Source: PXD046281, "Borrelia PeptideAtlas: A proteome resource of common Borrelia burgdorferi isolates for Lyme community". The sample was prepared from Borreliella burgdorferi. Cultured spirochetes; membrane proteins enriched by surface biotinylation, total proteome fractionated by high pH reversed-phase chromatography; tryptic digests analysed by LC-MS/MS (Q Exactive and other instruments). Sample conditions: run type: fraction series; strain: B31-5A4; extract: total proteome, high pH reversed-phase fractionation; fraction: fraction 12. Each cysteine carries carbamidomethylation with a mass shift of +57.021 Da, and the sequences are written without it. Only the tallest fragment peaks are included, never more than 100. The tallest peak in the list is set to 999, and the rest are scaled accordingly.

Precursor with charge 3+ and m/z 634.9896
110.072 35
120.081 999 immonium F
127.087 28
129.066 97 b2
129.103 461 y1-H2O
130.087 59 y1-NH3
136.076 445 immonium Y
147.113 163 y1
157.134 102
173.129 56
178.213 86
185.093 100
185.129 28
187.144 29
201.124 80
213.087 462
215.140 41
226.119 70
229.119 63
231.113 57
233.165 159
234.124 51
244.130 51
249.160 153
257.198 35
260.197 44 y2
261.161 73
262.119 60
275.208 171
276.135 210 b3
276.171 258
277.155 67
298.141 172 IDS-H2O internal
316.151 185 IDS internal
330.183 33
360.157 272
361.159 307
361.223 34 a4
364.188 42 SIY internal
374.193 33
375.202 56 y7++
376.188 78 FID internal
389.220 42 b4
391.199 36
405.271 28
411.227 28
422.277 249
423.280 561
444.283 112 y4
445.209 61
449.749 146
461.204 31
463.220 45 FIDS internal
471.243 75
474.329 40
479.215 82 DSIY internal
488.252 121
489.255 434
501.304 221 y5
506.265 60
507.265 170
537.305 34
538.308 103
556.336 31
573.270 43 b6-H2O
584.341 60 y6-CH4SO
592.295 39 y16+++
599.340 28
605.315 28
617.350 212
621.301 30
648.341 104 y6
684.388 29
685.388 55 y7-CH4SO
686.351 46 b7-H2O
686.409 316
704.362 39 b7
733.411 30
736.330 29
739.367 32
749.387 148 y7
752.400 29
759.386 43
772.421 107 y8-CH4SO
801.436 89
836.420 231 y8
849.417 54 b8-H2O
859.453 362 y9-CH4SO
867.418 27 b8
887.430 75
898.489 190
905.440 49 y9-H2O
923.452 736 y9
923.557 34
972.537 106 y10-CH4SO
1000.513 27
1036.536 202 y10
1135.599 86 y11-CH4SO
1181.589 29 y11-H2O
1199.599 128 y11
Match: GAFIDSIYISSTM[Oxidation]GPSIK
Assignment confidence: 99%
Chemical formula: C85H135N19O28S | Theoretical neutral mass: 1901.9445 Da | Mass error: +1.3 ppm | Neutral mass: 1901.947 Da | Stretches of unproven order: G1-A2, D5-I7, P15-S16